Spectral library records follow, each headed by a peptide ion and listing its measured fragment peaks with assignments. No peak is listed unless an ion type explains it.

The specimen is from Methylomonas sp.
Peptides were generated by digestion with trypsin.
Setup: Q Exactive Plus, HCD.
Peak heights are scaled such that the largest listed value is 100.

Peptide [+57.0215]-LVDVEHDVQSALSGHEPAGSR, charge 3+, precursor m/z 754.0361
101.0714 (8) <imm Q>
110.0716 (26) <imm H>
143.1179 (100) <a1>
175.1190 (10) <y1>
198.0872 (5) <internal-QS-H2O>
216.0979 (4) <internal-QS>
242.1862 (62) <a2>
249.0981 (3) <internal-EH-H2O>
253.0931 (8) <internal-HD>
267.1086 (8) <internal-EH>
270.1810 (13) <b2>
319.1723 (4) <y3>
377.1852 (7) <y7 2+>
382.1352 (5) <internal-EHD>
385.2081 (25) <b3>
405.6964 (4) <y8 2+>
449.2124 (6) <y9 2+>
470.2363 (4) <y5-NH3>
481.2040 (8) <internal-DVEH>
484.2780 (3) <b4>
487.2622 (62) <y5>
546.7693 (4) <b9 2+>
581.2776 (8) <b10-H2O 2+>
616.3046 (17) <y6>
664.3110 (3) <y19 3+>
755.8632 (4) <y15 2+>
810.3846 (17) <y8>
824.3924 (13) <y16 2+>
865.4035 (7) <b7>
888.9173 (5) <y17 2+>
897.4169 (28) <y9>
938.4517 (4) <y18 2+>
964.4731 (7) <b8>
987.4560 (3) <y19-NH3 2+>
995.9649 (11) <y19 2+>
1010.4991 (12) <y10>
1045.4979 (4) <y20 2+>
1081.5374 (7) <y11>
1092.5337 (4) <b9>
1161.5443 (4) <b10-H2O>
1168.5708 (13) <y12>
1232.5887 (4) <b11-H2O>
1279.6011 (3) <y13-NH3>
1296.6316 (8) <y13>
1395.6964 (6) <y14>
1510.7284 (5) <y15>
Match confidence: 85%